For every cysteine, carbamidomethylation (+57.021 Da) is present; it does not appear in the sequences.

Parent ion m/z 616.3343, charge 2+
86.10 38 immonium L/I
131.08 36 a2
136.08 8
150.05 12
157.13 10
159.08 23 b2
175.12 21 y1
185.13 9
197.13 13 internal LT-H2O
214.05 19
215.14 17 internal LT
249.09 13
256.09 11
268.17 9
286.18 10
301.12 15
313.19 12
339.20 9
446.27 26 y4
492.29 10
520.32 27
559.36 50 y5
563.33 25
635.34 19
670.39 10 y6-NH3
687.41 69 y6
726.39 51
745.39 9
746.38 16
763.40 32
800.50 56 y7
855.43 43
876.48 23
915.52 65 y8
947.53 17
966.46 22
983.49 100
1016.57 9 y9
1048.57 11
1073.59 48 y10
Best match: SAGTDLQLTVAR
Assignment confidence: 99%
Other candidates: none in contention
Calculated monoisotopic mass: 1230.6568 Da | Precursor mass error: -2.2 ppm | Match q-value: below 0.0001 | From protein: PDZ domain-containing protein (A0A3Q0KF90) | Location: 161-172 | Precursor neutral mass: 1230.654 Da | Order not shown by the fragments: S1-A2, T9-A11
Probably co-isolated: TM(+15.99)QEYAAVFR [z=2] - 249.09 b2, 492.29 y4, 563.33 y5, 726.39 y6, 855.43 y7, 983.49 y8

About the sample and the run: Sample from Schistosoma mansoni. Proteins were digested with trypsin. Tandem mass spectra were obtained on Q Exactive HF.